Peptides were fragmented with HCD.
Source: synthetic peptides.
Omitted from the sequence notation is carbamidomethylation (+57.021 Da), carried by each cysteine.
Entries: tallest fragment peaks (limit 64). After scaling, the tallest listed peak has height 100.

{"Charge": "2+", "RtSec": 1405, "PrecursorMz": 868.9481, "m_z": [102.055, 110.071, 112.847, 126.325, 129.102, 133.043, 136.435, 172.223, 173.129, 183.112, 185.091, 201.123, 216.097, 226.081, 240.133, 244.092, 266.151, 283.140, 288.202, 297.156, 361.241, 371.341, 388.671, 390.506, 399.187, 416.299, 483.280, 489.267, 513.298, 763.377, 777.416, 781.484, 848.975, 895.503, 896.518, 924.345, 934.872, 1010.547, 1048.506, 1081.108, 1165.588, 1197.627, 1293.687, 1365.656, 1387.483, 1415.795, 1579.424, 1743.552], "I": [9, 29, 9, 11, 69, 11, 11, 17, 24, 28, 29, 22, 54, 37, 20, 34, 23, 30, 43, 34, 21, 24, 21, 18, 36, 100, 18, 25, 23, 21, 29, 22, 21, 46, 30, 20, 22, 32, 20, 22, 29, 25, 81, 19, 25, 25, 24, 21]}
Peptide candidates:
  VTNEPSVDNHLDLRK - 0.90
Mods: none; Intensity explained: 37%; Backbone bonds with an ion: 5 of 14; Precursor neutral mass: 1735.882 Da
Peak annotations:
- 102.055: imm. E
- 110.071: imm. H
- 129.102: y1-H2O+
- 173.129: a2+
- 183.112: b2-H2O+
- 201.123: b2+
- 297.156: b3-H2O+
- 399.187: int PSVD
- 416.299: y3+
- 895.503: y7+
- 1010.547: y8+
- 1293.687: y11+